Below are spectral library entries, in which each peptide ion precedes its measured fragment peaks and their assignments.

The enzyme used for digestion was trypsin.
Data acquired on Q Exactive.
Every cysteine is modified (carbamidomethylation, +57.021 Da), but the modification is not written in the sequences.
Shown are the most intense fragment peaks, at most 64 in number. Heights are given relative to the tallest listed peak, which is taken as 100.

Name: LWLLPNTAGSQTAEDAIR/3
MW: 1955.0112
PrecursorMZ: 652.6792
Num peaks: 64
157.1338 22 int AI-CO
159.0917 16 Imm-W
173.0922 8 int TA
173.1287 7
175.1196 25 y1
185.1290 15 int AI
185.1650 6
187.0866 13
187.1449 4
198.0881 7 int NT-H2O
199.1809 7
201.1236 7
212.1034 27 int PN
216.0981 7 int NT
227.1030 14
230.1138 3 int QT
234.1455 15
242.1492 4
244.1659 22
272.1762 36 a2
284.1976 7
288.2023 4 y2
295.1411 21 int PNT-H2O
296.1980 6
300.1713 100 b2
313.1513 20 int PNT
322.1869 7
337.1515 4
340.1901 11
347.2283 7
359.2402 28 y3
366.1805 3
384.1882 8 int PNTA
413.2553 51 b3
467.1963 6
474.2672 22 y4
481.1893 14
526.3399 10 b4
603.3114 29 y5
656.3083 10
674.3492 38 y6
686.4100 20
706.8412 7 y14-H2O(2+)
707.3478 7 y14-H2O(2+) iso1
770.4218 4
775.3956 48 y7
789.4446 6
799.4980 12
824.3201 17
886.4390 7
898.5613 10
903.4555 13 y8
908.4703 10
961.3705 12
990.4958 8 y9
1029.4919 11 y10-H2O
1047.5062 38 y10
1049.4990 4
1100.5356 3 y11-H2O
1101.5427 4 y11-H2O iso1
1118.5443 11 y11
1201.5820 4 y12-H2O
1219.6014 8 y12
1272.6071 6
How sure: 99%

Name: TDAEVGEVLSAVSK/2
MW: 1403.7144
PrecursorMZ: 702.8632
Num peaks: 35
102.0555 8 Imm-E
120.0808 10
136.0756 23
147.1125 12 y1
159.0910 8
159.1123 21 int VS-CO
171.0761 13
173.0929 10 int AE-CO
175.1188 10
183.1488 7
187.0709 11 int DA
187.1077 25 int VS
189.0870 9 a2
199.1798 11
201.0868 38 int AE
201.1237 7 int LS
217.0818 88 b2
228.1343 10
230.1351 6
234.1446 23 y2
254.1482 7
288.1181 49 b3
300.1561 8 int AEV
389.1678 24 a4
399.1525 12 b4-H2O
404.2485 9 y4
417.1606 62 b4
491.2795 24 y5
557.2913 7
604.3627 9 y6
889.4973 100 y9
988.5686 46 y10
1062.5541 10
1063.5334 8
1117.6050 13 y11
How sure: 99%

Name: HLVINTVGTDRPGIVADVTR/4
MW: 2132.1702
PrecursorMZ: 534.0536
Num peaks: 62
155.0813 10 int PG
157.0979 10 int VG
157.1339 19
158.0927 12 y1-NH3
159.0776 11 int GT
159.0918 74
159.1127 10
165.0547 9
166.0608 10
169.0974 12
170.0602 12
171.0768 9
171.1132 15 int GI
173.0920 10
173.1288 35 int TV-CO
175.1190 100 y1
182.0817 16
183.1131 8 int TV-H2O
183.1502 11
185.1284 15
185.1653 16
187.1445 18
197.1291 12
198.0876 11 int NT-H2O
199.1813 11
200.1400 10 int IN-CO
201.1238 38 int TV
215.1396 17
216.0973 9 int NT
221.1298 16
223.1554 36 a2
226.1162 9
227.1032 9
228.1343 10 int IN
229.1183 10
251.1513 89 b2
258.1456 9 int TVG
259.1420 9 y2-NH3
268.1645 11 int PGI
279.0930 39
288.2050 11
330.6937 15 y6(2+)
332.2087 43 b3-H2O
350.2190 71 b3
375.2343 72 y3
393.2269 18
430.2042 14 int GTDR
463.3029 17 b4
506.3065 47
561.2979 37 y5
577.3442 39 b5
602.3478 13
660.3757 48 y6
661.3684 50 b6-NH3
678.3893 49 b6
678.8677 81 y13(2+)
679.3664 88 y13(2+) iso1
779.4217 14
847.4587 13
849.4440 20
927.5267 50 y9
982.4957 40
How sure: 90%